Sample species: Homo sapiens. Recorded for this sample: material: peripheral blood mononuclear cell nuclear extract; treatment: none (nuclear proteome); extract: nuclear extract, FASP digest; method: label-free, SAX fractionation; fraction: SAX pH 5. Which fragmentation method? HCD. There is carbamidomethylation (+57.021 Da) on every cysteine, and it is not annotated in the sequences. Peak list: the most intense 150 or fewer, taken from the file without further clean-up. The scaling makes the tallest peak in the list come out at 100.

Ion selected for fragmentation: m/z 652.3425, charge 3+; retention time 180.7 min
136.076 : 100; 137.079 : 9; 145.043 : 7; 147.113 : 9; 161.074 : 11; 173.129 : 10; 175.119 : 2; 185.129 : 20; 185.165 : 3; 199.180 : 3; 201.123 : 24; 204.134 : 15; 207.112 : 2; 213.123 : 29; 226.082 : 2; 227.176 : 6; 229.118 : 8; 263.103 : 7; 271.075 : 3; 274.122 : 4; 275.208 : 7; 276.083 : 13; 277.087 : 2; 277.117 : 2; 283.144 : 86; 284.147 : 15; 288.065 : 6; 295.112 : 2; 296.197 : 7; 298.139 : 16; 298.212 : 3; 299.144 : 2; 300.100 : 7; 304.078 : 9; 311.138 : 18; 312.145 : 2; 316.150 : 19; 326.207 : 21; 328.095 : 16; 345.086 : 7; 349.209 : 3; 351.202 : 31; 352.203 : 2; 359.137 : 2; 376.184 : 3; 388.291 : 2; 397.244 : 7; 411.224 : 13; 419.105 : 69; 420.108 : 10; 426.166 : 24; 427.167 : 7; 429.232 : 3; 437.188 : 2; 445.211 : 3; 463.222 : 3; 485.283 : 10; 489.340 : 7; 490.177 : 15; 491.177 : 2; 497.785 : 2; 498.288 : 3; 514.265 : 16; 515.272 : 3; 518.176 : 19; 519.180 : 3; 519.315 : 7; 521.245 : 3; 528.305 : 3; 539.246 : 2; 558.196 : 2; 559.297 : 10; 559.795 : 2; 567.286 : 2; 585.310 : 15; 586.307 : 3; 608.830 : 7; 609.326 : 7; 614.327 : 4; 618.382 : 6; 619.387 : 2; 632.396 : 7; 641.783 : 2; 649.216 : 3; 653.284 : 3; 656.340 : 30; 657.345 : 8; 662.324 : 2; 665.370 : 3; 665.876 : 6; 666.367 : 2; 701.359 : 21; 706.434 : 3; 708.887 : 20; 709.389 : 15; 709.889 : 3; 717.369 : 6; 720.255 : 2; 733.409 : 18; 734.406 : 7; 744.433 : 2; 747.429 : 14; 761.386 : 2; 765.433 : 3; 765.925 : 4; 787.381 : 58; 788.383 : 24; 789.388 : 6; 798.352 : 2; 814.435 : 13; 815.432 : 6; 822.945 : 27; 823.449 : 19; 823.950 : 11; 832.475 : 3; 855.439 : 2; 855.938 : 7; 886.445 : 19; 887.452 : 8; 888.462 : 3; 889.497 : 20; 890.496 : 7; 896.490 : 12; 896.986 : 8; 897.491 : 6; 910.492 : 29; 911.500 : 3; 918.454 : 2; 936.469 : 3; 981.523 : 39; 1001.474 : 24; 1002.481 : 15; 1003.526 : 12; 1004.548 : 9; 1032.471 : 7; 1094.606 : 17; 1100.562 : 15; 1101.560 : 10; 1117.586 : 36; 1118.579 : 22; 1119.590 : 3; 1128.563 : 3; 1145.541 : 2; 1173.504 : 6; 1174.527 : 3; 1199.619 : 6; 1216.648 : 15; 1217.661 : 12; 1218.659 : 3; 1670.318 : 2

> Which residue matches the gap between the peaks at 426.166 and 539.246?
Observed difference: 113.080. Matching residue: leucine or isoleucine (L/I). Residue mass: 113.084.

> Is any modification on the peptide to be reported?
Negative.

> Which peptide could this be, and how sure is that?
#1 YFDLSLVNNGVDETLKK - 99%

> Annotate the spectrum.
147.113 [y1], 275.208 [y2], 388.291 [y3], 489.340 [y4], 618.382 [y5], 733.409 [y6], 832.475 [y7], 889.497 [y8], 1117.586 [y10], 559.297 [y10 2+], 1216.648 [y11], 608.830 [y11 2+], 665.370 [y12 2+], 708.887 [y13 2+], 765.433 [y14 2+], 822.945 [y15 2+], 311.138 [b2], 426.166 [b3], 539.246 [b4], 1100.562 [y10-NH3], 1199.619 [y11-NH3], 814.435 [y15-NH3 2+], 521.245 [b4-H2O], 283.144 [a2], 298.139 [int DLS-H2O], 316.150 [int DLS], 376.184 [int FDL], 429.232 [int DLSL], 463.222 [int FDLS], 136.076 [Y immonium], 137.079 [Y immonium iso1], 284.147 [a2 iso1], 299.144 [int DLS-H2O iso1], 427.167 [b3 iso1], 559.795 [y10 2+ iso1], 609.326 [y11 2+ iso1], 619.387 [y5 iso1], 709.389 [y13 2+ iso1], 709.889 [y13 2+ iso2], 734.406 [y6 iso1], 823.449 [y15 2+ iso1], 823.950 [y15 2+ iso2], 890.496 [y8 iso1], 1101.560 [y10-NH3 iso1], 1217.661 [y11 iso1], 1218.659 [y11 iso2]

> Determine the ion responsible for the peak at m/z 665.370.
Assignment for m/z 665.370: y12 2+, i.e. the last 12 residues (LVNNGVDETLKK), charge 2+.

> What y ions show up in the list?
y1, y2, y3, y4, y5, y6, y7, y8, y10, y11, y12, y13, y14 and y15.

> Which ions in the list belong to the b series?
b2, b3 and b4.

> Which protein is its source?
55 kDa erythrocyte membrane protein (MPP1, Q00013), residues 429 to 445.